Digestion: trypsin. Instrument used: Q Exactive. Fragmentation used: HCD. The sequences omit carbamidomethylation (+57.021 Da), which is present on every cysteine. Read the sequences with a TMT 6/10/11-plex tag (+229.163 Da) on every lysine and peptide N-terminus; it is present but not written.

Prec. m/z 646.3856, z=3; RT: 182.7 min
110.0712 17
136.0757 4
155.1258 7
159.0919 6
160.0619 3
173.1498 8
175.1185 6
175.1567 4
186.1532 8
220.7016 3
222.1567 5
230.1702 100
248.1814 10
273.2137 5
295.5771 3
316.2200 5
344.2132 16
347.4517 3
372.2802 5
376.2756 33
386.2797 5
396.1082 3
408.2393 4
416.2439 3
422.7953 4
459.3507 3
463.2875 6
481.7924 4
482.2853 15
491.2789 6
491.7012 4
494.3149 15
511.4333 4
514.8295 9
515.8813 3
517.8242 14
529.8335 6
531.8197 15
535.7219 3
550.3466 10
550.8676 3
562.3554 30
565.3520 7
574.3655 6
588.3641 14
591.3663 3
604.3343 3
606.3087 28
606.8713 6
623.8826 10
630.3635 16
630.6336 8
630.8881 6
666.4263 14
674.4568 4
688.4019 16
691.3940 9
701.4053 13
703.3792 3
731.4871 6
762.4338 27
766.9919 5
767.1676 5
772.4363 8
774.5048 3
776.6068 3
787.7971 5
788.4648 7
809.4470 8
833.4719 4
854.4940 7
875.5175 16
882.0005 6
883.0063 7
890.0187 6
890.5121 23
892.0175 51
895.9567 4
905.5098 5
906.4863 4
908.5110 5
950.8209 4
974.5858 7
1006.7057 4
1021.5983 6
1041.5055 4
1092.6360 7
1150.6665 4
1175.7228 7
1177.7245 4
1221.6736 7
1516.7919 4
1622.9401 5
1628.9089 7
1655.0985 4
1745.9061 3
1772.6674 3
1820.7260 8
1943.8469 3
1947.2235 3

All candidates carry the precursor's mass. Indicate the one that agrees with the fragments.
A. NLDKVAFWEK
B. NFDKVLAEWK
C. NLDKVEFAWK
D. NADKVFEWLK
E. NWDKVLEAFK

The answer is B.

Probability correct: 0.99
Peak labels:
376.28,y1
562.36,y2
691.39,y3
762.43,y4
875.52,y5
974.59,y6
666.43,y7^2
344.21,b1
491.28,b2
606.31,b3
482.29,b4^2
531.82,b5^2
1175.72,b6
588.36,b6^2
623.88,b7^2
688.40,b8^2
788.46,y9-H2O^2
772.44,b9-H2O^2
316.22,a1
463.29,a2
159.09,immonium W
230.17,tag ion